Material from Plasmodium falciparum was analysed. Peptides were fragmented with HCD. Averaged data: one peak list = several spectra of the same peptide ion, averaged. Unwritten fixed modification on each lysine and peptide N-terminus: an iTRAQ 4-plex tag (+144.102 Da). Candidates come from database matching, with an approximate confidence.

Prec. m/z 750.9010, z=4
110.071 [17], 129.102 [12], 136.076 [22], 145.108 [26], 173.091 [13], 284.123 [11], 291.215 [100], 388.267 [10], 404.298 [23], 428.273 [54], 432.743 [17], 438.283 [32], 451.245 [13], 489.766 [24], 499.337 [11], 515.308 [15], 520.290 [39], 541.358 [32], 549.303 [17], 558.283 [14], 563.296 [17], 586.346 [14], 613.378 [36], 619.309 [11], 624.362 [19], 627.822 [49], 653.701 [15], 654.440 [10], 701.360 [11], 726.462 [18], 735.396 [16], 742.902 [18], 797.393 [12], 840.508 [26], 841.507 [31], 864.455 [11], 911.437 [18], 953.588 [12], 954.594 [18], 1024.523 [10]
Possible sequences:
#1 FIDYNNIPIHLNELYNNDIIHK 90%
Calculated monoisotopic mass: 2999.5749 Da; Matched intensity: 44%; Residues whose order the peaks leave open: F1-D3, Y4-N5, P8-L11, N12-E13, L14-D18
Fragment assignments: y1 (291.215), y2 (428.273), b3 (520.290), y3 (541.358), cleaved tag (145.108), Imm-Y (136.076), b6 (911.437), b11^2 (742.902), Imm-H (110.071), y17^3 (735.396), b5 (797.393), b13^2 (864.455), b7 (1024.523), y4 (654.440)